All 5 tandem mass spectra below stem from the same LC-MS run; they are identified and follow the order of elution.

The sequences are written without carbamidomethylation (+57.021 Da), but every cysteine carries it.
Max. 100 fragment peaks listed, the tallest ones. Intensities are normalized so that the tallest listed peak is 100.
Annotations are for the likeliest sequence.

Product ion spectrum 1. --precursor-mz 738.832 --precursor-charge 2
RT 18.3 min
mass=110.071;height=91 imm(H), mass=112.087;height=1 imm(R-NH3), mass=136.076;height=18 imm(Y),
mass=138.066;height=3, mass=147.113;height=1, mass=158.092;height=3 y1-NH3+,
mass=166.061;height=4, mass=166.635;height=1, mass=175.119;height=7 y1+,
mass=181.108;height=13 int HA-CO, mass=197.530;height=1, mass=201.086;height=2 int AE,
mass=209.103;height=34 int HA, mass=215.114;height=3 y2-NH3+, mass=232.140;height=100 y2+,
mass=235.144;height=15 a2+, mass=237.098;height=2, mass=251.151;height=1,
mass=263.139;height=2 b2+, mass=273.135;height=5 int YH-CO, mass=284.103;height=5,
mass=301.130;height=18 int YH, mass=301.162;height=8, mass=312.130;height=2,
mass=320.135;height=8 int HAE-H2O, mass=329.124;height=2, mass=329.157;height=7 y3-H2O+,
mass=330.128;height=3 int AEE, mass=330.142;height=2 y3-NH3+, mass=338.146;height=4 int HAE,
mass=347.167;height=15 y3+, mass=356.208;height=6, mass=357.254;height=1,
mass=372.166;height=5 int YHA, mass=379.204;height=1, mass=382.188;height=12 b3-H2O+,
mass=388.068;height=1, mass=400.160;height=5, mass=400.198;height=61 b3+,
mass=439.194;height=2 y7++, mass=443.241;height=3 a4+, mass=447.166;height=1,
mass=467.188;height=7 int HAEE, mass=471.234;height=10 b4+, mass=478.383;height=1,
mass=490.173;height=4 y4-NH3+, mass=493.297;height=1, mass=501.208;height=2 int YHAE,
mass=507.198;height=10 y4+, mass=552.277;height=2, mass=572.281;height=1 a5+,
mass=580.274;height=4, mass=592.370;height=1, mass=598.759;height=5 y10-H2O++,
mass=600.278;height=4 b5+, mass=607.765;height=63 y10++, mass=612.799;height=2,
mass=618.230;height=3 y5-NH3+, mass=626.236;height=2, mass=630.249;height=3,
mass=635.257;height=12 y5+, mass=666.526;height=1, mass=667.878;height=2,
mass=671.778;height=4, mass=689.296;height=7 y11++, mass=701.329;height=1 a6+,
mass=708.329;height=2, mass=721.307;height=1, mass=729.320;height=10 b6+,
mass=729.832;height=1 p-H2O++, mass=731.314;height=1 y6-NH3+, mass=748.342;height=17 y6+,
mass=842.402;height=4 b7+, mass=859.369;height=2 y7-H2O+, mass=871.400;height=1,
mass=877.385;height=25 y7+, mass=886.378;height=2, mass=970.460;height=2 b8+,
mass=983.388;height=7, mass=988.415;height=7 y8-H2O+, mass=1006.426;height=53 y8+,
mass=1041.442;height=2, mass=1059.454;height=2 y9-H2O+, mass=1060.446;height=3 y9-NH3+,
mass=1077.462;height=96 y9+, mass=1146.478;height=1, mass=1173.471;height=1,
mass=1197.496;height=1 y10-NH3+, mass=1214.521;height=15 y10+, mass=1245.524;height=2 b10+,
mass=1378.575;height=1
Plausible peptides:
- VYHAEEIQCN(deam)GR, secure, 99%

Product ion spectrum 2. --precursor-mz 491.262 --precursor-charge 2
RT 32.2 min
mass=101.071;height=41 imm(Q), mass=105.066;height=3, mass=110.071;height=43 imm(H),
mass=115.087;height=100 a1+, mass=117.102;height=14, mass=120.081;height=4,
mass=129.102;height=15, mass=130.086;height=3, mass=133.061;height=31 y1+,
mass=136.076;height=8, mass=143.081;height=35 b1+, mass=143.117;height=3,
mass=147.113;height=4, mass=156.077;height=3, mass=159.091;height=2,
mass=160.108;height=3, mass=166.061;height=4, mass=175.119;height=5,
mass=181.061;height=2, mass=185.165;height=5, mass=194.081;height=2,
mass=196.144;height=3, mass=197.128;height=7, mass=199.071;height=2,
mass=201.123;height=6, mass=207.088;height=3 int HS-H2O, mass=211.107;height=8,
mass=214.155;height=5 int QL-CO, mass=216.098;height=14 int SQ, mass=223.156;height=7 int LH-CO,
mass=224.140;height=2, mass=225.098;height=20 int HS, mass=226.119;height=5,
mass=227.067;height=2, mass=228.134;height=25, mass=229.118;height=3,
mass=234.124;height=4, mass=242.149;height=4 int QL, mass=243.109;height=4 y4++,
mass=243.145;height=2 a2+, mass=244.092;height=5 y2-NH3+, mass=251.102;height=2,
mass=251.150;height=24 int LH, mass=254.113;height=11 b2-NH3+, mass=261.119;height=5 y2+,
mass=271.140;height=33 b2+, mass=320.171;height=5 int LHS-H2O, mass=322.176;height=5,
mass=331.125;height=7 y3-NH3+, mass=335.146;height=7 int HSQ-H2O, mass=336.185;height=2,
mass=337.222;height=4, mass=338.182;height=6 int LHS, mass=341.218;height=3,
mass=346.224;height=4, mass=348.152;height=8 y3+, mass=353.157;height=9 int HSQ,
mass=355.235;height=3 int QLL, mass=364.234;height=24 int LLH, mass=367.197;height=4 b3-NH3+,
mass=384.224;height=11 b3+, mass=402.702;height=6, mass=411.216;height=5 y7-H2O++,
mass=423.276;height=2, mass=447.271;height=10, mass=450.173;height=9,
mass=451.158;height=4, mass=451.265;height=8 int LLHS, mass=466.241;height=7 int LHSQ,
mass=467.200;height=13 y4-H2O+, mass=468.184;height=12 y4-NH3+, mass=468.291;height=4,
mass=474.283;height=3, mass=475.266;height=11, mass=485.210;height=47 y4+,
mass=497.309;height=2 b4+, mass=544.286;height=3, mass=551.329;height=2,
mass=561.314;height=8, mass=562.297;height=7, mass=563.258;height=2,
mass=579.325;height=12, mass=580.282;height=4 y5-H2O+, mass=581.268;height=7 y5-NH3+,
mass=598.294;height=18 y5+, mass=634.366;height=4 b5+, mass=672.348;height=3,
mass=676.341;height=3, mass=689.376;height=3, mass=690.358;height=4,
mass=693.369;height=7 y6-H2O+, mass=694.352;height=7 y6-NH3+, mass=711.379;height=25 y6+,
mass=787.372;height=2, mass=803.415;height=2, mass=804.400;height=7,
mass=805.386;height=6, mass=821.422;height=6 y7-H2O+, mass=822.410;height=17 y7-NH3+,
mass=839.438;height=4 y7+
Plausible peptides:
- (carb)-VQLLHSQN, secure, 99%

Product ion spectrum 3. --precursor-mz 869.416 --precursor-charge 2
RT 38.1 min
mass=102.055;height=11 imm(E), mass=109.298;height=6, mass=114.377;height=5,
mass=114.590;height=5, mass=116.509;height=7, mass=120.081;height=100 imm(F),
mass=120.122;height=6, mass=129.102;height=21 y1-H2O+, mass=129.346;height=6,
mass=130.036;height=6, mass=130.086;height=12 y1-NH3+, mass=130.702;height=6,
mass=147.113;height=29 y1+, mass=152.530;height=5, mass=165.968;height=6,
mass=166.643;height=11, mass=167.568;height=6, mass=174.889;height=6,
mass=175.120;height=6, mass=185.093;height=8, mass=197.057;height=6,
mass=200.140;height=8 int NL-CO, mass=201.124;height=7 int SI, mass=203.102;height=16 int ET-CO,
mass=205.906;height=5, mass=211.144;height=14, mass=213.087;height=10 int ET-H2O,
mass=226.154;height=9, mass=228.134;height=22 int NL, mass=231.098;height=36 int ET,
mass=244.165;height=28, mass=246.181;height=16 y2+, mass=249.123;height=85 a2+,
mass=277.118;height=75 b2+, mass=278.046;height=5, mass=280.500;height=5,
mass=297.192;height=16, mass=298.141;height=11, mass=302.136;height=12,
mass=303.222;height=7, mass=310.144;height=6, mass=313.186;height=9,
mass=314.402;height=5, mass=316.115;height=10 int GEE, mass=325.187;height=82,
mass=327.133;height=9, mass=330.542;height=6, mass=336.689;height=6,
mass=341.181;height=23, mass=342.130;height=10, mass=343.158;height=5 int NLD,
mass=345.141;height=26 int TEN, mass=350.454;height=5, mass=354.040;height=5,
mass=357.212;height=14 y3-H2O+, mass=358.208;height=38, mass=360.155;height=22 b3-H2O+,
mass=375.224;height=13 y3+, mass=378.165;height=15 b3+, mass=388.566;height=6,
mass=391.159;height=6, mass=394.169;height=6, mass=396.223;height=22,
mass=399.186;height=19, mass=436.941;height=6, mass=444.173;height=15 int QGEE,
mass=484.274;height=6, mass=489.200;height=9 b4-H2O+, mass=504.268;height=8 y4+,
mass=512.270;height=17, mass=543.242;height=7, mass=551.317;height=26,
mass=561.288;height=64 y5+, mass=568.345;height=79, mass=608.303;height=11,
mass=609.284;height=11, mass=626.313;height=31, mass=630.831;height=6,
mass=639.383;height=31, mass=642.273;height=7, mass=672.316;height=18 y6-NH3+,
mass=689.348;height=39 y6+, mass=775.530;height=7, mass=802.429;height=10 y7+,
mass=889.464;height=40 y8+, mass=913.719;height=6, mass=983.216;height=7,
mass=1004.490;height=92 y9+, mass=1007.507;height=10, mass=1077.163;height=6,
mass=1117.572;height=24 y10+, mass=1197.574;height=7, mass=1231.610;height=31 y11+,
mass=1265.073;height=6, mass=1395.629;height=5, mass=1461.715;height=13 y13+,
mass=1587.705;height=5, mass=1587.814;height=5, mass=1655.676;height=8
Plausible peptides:
- FETENLDSIQGEEVK, secure, 99%

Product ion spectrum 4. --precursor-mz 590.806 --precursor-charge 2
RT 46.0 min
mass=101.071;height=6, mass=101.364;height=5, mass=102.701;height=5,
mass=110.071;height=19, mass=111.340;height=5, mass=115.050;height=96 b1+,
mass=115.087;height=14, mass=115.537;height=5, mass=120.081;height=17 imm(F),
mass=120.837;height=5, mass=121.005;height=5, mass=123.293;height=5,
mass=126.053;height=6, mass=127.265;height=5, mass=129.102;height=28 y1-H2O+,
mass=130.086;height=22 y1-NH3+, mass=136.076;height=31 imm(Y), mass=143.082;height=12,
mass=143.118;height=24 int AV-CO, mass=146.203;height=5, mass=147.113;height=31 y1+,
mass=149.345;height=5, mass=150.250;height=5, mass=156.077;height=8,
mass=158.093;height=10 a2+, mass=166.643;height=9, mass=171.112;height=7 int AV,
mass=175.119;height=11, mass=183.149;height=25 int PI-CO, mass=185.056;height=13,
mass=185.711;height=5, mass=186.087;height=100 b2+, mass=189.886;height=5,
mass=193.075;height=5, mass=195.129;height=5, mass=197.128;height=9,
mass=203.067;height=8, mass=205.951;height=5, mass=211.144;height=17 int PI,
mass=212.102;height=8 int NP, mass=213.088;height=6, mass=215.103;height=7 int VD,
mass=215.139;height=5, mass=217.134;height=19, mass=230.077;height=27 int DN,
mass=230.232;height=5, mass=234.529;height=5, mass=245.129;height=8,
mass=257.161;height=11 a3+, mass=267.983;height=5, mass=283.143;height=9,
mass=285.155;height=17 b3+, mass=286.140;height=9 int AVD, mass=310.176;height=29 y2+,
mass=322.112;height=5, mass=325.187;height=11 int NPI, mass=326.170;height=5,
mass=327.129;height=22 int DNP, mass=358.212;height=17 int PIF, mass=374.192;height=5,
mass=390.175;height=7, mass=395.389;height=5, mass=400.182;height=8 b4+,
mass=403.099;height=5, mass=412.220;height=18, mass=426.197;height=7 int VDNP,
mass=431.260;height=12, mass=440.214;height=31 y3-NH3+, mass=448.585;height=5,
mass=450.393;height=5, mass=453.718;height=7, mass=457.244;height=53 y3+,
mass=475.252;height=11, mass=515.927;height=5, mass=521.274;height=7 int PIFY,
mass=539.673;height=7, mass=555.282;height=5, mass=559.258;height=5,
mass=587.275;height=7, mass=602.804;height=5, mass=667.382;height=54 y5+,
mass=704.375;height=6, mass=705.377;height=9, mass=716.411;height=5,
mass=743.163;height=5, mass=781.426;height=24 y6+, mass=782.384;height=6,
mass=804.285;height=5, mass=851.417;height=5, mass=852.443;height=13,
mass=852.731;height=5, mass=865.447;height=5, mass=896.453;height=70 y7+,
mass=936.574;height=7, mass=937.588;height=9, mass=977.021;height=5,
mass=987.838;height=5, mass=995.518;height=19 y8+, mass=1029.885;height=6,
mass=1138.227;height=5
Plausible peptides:
- (carb)-AAVDNPIFYK, secure, 99%

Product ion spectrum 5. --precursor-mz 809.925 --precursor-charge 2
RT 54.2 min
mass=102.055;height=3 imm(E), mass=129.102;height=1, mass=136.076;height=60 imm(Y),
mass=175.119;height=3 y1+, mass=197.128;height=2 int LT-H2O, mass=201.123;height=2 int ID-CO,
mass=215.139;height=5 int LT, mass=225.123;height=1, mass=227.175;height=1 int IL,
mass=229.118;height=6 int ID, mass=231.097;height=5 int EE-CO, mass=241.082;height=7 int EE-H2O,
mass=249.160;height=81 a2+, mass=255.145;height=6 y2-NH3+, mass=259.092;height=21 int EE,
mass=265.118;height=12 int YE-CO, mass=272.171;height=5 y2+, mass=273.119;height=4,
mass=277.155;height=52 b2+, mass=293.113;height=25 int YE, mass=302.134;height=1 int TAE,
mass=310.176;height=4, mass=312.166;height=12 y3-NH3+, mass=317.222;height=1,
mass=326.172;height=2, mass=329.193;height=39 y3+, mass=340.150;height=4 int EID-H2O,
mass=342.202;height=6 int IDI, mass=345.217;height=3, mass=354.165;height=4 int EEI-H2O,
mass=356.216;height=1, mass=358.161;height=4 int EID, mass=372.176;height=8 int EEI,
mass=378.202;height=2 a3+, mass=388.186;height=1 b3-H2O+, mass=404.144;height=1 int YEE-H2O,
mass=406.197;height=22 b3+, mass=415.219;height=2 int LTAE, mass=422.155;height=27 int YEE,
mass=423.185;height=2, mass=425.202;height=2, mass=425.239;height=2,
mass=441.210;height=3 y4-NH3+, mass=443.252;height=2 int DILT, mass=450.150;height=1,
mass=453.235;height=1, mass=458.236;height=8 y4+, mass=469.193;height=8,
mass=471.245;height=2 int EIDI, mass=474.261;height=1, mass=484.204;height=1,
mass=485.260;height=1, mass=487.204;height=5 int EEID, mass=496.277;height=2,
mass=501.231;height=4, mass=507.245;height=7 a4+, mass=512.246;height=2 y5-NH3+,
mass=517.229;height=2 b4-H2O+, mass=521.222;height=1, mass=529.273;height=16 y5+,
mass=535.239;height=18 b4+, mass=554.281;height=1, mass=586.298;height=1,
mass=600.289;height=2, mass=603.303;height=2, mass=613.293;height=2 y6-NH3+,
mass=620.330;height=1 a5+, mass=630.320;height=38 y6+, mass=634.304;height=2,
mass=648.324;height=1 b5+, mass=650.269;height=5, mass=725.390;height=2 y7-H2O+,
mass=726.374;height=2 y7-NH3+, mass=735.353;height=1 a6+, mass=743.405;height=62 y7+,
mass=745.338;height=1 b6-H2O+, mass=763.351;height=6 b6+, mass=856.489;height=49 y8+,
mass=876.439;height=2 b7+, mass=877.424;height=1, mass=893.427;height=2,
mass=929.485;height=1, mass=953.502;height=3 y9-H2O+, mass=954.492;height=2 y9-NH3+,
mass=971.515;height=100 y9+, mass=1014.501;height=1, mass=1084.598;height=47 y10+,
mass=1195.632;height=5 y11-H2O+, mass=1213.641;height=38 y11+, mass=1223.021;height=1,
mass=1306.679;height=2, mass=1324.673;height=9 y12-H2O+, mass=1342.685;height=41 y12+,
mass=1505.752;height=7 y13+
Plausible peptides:
- IYEEIDILTAEGPR, secure, 99%

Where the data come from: Organism: Homo sapiens. The sample: clinical group: histologically normal; time: adult; material: heart; extract: basic reversed-phase peptide fractionation; method: basic reversed-phase fractionation, LTQ Orbitrap Velos; fraction: 06. Peptide fragmentation: HCD.